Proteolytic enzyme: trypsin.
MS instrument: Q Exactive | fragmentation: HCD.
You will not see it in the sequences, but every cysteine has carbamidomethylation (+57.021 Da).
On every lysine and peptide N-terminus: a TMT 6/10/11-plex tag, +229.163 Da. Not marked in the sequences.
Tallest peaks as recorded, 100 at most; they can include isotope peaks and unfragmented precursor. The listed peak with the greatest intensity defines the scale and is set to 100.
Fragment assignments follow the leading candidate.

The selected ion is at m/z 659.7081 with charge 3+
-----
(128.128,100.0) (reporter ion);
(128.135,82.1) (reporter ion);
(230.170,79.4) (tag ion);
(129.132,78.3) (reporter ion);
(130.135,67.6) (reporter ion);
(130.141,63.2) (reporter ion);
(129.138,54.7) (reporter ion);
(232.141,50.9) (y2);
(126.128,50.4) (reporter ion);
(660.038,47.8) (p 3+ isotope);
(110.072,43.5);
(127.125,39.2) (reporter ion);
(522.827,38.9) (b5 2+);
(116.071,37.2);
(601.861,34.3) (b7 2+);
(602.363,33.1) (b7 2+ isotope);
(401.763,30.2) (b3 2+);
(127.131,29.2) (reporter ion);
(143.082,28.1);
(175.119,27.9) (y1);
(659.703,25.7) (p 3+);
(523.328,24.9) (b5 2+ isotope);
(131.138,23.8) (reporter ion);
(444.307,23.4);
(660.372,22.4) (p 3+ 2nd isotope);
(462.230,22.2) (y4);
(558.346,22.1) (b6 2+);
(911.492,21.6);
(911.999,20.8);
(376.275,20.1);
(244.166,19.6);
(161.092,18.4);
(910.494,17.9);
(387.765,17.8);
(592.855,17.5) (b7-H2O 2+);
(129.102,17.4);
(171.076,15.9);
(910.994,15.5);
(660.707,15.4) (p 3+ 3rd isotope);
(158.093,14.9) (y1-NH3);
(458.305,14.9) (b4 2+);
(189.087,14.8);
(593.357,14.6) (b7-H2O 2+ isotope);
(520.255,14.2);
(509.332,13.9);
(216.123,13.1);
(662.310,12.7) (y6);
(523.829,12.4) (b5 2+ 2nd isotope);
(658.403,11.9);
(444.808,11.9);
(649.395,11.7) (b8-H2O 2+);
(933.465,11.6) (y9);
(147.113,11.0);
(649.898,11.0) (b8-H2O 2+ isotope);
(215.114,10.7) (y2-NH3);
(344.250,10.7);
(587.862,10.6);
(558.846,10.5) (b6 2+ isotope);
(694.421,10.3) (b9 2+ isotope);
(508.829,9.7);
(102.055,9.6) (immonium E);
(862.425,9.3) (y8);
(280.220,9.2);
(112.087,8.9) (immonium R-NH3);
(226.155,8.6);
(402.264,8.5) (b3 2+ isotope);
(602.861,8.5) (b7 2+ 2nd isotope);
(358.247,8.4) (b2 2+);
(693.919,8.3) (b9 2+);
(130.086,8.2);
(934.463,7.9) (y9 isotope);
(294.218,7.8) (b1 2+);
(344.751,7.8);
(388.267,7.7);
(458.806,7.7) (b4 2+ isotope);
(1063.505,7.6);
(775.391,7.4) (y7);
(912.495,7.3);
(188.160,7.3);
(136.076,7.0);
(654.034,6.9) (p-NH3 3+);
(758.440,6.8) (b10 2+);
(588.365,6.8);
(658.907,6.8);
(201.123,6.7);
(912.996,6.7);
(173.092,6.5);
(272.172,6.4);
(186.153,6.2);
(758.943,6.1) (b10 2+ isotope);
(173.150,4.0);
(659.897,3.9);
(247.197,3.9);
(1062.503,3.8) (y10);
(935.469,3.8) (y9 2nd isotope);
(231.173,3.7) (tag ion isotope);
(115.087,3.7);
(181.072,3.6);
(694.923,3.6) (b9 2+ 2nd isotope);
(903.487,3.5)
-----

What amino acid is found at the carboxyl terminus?
It is arginine (R).

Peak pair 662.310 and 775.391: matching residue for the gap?
They sit 113.081 apart, and that matches leucine or isoleucine (L/I) (residue mass 113.084).

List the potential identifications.
KQSLEASLAETEGR
Match confidence: secure